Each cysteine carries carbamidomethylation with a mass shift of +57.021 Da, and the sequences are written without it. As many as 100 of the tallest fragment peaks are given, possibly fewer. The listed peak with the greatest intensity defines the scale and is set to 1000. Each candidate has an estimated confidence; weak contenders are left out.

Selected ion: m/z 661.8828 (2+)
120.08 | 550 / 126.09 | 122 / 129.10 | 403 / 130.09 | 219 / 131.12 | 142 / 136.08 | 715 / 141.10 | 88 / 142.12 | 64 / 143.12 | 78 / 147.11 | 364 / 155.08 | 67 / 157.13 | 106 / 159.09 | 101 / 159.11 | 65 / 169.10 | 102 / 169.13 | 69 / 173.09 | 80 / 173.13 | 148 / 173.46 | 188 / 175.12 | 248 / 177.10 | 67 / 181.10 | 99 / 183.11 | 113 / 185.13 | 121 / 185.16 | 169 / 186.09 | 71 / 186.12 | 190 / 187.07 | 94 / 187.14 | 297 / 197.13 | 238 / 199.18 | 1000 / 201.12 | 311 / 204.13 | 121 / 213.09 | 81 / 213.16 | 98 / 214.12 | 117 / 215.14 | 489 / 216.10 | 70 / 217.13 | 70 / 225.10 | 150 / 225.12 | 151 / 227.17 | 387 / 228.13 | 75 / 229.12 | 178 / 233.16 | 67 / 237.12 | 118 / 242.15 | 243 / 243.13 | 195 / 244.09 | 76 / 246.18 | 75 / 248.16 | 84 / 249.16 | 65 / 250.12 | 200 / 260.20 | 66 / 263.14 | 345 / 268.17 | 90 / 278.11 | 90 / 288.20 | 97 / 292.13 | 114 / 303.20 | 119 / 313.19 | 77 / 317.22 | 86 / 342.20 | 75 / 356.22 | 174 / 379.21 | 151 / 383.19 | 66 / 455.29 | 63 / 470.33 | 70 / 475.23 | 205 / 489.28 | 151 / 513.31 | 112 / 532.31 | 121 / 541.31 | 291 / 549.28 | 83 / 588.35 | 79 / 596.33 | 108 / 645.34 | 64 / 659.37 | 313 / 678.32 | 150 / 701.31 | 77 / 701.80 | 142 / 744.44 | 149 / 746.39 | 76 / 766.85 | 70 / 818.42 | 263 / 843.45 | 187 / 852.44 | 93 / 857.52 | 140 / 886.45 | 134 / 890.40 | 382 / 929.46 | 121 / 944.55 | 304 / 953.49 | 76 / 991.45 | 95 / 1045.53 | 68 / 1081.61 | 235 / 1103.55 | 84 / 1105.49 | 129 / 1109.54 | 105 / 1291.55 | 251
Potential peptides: {"IQHSLGVVWGVK": "very strong"}
Error: +0.3 ppm | Explained intensity: 21% | Cleavages seen: 9 of 11 | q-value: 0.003 | Precursor neutral mass: 1321.751 Da | Order taken from the database: I1-Q2, G6-V7
Annotation:
147.11 → y1
246.18 → y2
303.20 → y3
489.28 → y4
588.35 → y5
744.44 → y7
857.52 → y8
944.55 → y9
1081.61 → y10
541.31 → y10++
242.15 → b2
379.21 → b3
129.10 → y1-H2O
130.09 → y1-NH3
532.31 → y10-H2O++
596.33 → y11-H2O++
225.12 → b2-NH3
159.09 → imm. W

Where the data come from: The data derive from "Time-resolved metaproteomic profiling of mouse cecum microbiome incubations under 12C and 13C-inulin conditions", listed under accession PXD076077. Proteins were proteolysed with trypsin. MS2 spectra: HCD, acquired on Orbitrap Fusion.